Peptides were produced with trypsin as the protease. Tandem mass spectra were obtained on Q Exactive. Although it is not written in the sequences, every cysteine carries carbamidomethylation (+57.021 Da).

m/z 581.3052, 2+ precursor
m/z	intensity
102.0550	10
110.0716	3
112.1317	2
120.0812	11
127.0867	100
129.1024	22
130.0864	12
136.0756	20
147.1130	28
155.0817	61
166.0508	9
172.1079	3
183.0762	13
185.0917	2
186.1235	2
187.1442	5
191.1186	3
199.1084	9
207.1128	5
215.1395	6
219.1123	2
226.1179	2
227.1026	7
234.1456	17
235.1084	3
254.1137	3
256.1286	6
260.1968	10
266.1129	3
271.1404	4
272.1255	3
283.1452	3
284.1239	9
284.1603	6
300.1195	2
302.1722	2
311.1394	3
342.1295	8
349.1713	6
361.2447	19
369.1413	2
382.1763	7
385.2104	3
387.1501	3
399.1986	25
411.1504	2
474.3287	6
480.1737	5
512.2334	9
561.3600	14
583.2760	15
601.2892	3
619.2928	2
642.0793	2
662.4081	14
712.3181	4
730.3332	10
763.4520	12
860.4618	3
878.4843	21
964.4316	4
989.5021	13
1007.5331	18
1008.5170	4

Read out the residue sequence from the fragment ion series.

The precursor at m/z 581.3052 with charge 2+ has a neutral mass of 1160.596 Da.

y series, read from the C-terminus, starting from water plus a proton (19.018):
y1 147.1130: +128.0952 = K
y2 260.1968: +113.0838 = L/I
y3 361.2447: +101.0479 = T
y4 474.3287: +113.0840 = L/I
y5 561.3600: +87.0313 = S
y6 662.4081: +101.0481 = T
y7 763.4520: +101.0439 = T
y8 878.4843: +115.0323 = D
y9 1007.5331: +129.0488 = E
What is left from the last y ion to MH+: 154.07 = tentatively G + P, order unknown

The b series goes from the N-terminus, and its starting value is a proton (1.007):
b2 155.0817: +154.0744 = tentatively G + P, order unknown
b3 284.1239: +129.0422 = E

So far the sequence reads [gap 154.0744]EDTTSLTLK, with masses in place of the unread parts. I and L are not distinguished.

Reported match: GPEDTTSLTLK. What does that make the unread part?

GP weighs 154.074, for the gap of 154.0744.
Its calculated mass is 1160.592 Da, and the precursor gives 1160.596.

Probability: 0.99
Marked peaks: {"a2": 127.09, "b2": 155.08, "y1": 147.11, "y1-H2O": 129.10, "y8": 878.48, "y3": 361.24, "y9": 1007.53, "y6": 662.41, "y5": 561.36, "y1-NH3": 130.09, "y7": 763.45, "immonium E": 102.06, "y2": 260.20, "internal PE-CO": 199.11, "b3": 284.12, "internal PED": 342.13, "internal PE": 227.10, "y4": 474.33, "internal LT": 215.14, "internal TSL-H2O": 284.16, "a3": 256.13, "internal LT-CO": 187.14, "b3-H2O": 266.11, "internal TSL": 302.17}
Another precursor seems to contribute: AQAYFAYDSK, 2+, precursor 582.27. Ions: y2 234.15, b3 271.14, y3 349.17, y4 512.23, y5 583.28